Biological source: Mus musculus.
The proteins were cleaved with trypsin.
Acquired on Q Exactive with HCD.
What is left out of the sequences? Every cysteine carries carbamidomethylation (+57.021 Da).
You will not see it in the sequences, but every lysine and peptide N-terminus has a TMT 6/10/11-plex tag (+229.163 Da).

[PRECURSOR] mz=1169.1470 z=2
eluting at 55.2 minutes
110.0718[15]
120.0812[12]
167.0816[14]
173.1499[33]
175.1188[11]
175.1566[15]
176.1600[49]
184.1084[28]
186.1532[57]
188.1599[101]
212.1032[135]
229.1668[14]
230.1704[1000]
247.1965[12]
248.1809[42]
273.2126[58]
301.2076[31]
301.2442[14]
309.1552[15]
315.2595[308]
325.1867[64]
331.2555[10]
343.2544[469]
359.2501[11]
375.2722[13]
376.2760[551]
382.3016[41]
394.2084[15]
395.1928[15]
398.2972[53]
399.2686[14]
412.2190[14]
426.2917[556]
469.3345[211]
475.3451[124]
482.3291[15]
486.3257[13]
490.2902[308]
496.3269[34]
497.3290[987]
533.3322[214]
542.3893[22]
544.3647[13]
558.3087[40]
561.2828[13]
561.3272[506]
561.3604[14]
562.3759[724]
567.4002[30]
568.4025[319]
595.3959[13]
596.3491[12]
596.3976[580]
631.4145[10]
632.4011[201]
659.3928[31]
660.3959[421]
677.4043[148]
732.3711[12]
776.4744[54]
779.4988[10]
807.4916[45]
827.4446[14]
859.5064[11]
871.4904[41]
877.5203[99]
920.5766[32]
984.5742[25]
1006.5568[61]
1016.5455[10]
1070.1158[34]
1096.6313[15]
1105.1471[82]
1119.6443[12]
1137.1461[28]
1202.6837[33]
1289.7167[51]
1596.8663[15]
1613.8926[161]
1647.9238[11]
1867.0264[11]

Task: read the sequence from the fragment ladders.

The precursor, m/z 1169.1470 with charge state 2+, has neutral mass 2336.279 Da.

From the C-terminus, the y series, with water plus one proton (19.018) as its origin:
y1 376.2760: +357.2582 = K(+229.16)
y2 475.3451: +99.0691 = V
y3 562.3759: +87.0308 = S
y4 677.4043: +115.0284 = D
y5 776.4744: +99.0701 = V
y6 877.5203: +101.0459 = T
y7 1006.5568: +129.0365 = E
y8 1119.6443: +113.0875 = L/I
Remaining mass between the last y ion and MH+: 1217.64 = a stretch of undetermined residues

Starting from a proton (1.007), the b series reads from the N-terminus:
b1 343.2544: +342.2471 = L/I with the terminal +229.16
b2 490.2902: +147.0358 = M(+15.99)
b3 561.3272: +71.0370 = A
b4 660.3959: +99.0687 = V
b6 871.4904: +211.0945 = perhaps N + P (order unknown)
b7 984.5742: +113.0838 = L/I

Joining the ladders at b 984.5742 and y 1119.6443: 234.08 = perhaps M(+15.99) + S (order unknown)

That gives LM(ox)AV(211.0945 Da)L(234.08 Da)LETVDSVK; these steps do not settle the rest. Mass does not tell L from I, so L stands for either.

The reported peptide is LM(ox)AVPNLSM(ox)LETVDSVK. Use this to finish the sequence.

211.0945 = PN (calculated 211.096)
234.08 = SM(ox) (calculated 234.067)
The whole peptide comes to 2336.274 Da, against 2336.279 measured.

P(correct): 99%
Fragment matches: int PN-CO at 184.1084; int PN at 212.1032; tag ion at 230.1704; a1 at 315.2595; int PNL at 325.1867; b1 at 343.2544; y1-NH3 at 359.2501; y1 at 376.2760; int PNLS at 412.2190; b2-CH4SO at 426.2917; y2 at 475.3451; b2 at 490.2902; b3-CH4SO at 497.3290; a3 at 533.3322; y3-H2O at 544.3647; b3 at 561.3272; y3 at 562.3759; b4-CH4SO at 596.3976; a4 at 632.4011; y4-H2O at 659.3928; b4 at 660.3959; y4 at 677.4043; y5 at 776.4744; b6-CH4SO at 807.4916; y6-H2O at 859.5064; b6 at 871.4904; y6 at 877.5203; b7-CH4SO at 920.5766; b7 at 984.5742; y7 at 1006.5568; y8 at 1119.6443; p-CH4SO++ at 1137.1461; y9-CH4SO at 1202.6837; y10-CH4SO at 1289.7167; y13-CH4SO at 1613.8926